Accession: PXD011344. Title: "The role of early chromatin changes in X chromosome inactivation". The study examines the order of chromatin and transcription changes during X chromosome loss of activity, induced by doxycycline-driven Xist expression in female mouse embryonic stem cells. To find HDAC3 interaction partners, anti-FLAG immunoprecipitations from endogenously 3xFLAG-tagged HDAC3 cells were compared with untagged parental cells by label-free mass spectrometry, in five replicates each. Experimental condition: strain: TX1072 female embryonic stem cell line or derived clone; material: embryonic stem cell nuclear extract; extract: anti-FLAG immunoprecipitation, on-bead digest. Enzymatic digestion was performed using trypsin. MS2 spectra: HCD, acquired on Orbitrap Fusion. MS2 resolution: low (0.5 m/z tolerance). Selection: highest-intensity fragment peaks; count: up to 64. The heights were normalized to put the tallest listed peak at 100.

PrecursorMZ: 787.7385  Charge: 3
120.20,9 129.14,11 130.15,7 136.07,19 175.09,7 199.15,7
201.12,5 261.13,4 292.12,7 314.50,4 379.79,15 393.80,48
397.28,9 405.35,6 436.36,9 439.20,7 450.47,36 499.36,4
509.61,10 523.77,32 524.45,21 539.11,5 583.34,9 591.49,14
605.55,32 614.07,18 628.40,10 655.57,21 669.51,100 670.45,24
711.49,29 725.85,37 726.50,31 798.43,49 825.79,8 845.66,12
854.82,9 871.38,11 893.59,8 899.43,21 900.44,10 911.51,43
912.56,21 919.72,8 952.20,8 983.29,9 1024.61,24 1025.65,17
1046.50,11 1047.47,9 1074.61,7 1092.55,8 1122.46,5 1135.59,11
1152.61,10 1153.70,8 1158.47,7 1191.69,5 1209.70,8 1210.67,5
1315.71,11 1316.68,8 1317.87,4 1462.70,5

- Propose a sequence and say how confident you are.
  * DERTFHIFYQLLSGAGEHLK 99%

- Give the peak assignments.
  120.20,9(immonium F) 129.14,11(y1-H2O+) 130.15,7(unknown) 136.07,19(immonium Y) 175.09,7(unknown) 199.15,7(y3++)
201.12,5(b3++) 261.13,4(unknown) 292.12,7(y5++) 314.50,4(unknown) 379.79,15(unknown) 393.80,48(b6++)
397.28,9(y3+) 405.35,6(unknown) 436.36,9(unknown) 439.20,7(unknown) 450.47,36(b7++) 499.36,4(unknown)
509.61,10(unknown) 523.77,32(b8++) 524.45,21(unknown) 539.11,5(unknown) 583.34,9(y5+) 591.49,14(unknown)
605.55,32(b9++) 614.07,18(unknown) 628.40,10(unknown) 655.57,21(unknown) 669.51,100(b10++) 670.45,24(unknown)
711.49,29(y7+) 725.85,37(b11++) 726.50,31(unknown) 798.43,49(y8+) 825.79,8(b13++) 845.66,12(b14-H2O++)
854.82,9(b14++) 871.38,11(unknown) 893.59,8(y9-H2O+) 899.43,21(b7+) 900.44,10(b7+ isotope) 911.51,43(y9+)
912.56,21(y9+ isotope) 919.72,8(unknown) 952.20,8(unknown) 983.29,9(b17++) 1024.61,24(y10+) 1025.65,17(y10+ isotope)
1046.50,11(b8+) 1047.47,9(unknown) 1074.61,7(unknown) 1092.55,8(unknown) 1122.46,5(unknown) 1135.59,11(y11-NH3+)
1152.61,10(y11+) 1153.70,8(y11+ isotope) 1158.47,7(unknown) 1191.69,5(b9-H2O+) 1209.70,8(b9+) 1210.67,5(b9+ isotope)
1315.71,11(y12+) 1316.68,8(y12+ isotope) 1317.87,4(unknown) 1462.70,5(y13+)